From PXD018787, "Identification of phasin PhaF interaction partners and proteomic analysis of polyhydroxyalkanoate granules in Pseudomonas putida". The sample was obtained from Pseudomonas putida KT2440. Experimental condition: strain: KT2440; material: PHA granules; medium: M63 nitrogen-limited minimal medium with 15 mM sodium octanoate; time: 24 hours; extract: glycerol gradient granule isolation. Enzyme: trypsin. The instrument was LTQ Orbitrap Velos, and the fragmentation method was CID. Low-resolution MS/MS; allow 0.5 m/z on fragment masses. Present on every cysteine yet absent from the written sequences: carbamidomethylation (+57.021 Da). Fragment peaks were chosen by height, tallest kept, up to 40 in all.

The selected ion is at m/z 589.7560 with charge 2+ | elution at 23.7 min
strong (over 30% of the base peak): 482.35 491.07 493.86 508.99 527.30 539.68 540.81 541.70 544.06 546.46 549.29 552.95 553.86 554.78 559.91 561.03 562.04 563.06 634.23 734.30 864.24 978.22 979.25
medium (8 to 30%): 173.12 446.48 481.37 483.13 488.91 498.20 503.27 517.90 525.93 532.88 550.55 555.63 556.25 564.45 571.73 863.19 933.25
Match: TVDECAEQAR (very high, 99%)
Modified residues: only the fixed ones
Chemical formula: C45H75N15O20S
Theoretical neutral mass: 1177.5034 Da
Matched intensity: 21%
Bond coverage: 5 of 9
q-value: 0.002
Source protein: Bifunctional uridylyltransferase/uridylyl-removing enzyme (glnD, Q88MI2)
Position in protein: 136-145
Species: Pseudomonas putida
Neutral mass: 1177.497 Da
Ions assigned:
  173.12 a2+
  503.27 y4+
  556.25 y5-H2O+
  734.30 y6+
  863.19 y7+
  933.25 b8+
  978.22 y8+
  979.25 y8+ isotope